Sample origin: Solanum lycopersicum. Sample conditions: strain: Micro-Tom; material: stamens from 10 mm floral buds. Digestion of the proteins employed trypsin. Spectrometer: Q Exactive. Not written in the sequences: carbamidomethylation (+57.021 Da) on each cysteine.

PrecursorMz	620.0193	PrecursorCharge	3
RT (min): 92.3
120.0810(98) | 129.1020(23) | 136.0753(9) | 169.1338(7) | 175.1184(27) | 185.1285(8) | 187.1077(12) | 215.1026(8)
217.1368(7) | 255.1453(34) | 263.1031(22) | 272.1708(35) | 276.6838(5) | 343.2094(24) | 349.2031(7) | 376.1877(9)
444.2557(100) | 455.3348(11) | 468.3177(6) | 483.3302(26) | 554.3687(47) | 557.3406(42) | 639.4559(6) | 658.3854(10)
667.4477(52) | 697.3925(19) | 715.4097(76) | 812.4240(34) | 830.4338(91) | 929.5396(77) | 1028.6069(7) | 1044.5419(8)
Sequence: KAGLIALFDVDGTLTAPR 0.99
PTMs: none
Chemical formula: C84H140N22O25
Monoisotopic mass: 1857.0360 Da
Precursor error: +0.0 ppm
Peak identities: {"b3-18(2+)": 120.0810, "y1": 175.1184, "int. IA": 185.1285, "int. DV-28": 187.1077, "int. DV": 215.1026, "y2-17": 255.1453, "int. FD": 263.1031, "y2": 272.1708, "y3": 343.2094, "y7-18(2+)": 349.2031, "int. LFD": 376.1877, "y4": 444.2557, "a5": 455.3348, "b5": 483.3302, "b6": 554.3687, "y5": 557.3406, "a7": 639.4559, "y6": 658.3854, "b7": 667.4477, "y7-18": 697.3925, "y7": 715.4097, "y8-18": 812.4240, "y8": 830.4338, "b9": 929.5396, "b10": 1028.6069, "y10": 1044.5419}